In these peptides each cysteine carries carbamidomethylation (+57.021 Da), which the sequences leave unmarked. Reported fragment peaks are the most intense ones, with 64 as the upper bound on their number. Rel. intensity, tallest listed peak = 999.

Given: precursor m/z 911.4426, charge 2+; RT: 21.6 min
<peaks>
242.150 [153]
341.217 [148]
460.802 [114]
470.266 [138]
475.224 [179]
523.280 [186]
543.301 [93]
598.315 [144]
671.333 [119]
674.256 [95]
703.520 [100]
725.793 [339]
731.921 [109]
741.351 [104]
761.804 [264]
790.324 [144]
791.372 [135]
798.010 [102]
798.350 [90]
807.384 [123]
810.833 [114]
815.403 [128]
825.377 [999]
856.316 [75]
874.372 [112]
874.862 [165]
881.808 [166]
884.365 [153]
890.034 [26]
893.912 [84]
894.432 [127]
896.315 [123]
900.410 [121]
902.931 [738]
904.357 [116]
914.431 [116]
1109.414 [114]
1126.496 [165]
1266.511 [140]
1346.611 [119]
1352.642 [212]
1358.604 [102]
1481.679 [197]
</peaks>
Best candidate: QLVEAGVSSSSETEKDR, 90%
Modified residues: none
Chemical formula: C73H124N22O32
Monoisotopic mass: 1820.8752 Da
Intensity explained: 29%
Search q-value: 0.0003
Observed mass: 1820.871 Da
Fragment annotation: b2 at 242.150 | b3 at 341.217 | b4 at 470.266 | b5-H2O at 523.280 | b6 at 598.315 | y14²⁺ at 741.351 | b16-H2O²⁺ at 815.403 | p-NH3²⁺ at 902.931 | y13 at 1352.642 | y14 at 1481.679

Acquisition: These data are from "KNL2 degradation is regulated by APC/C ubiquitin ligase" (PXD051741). The sample was taken from Arabidopsis thaliana. Digested with trypsin. For these measurements the instrument was maXis.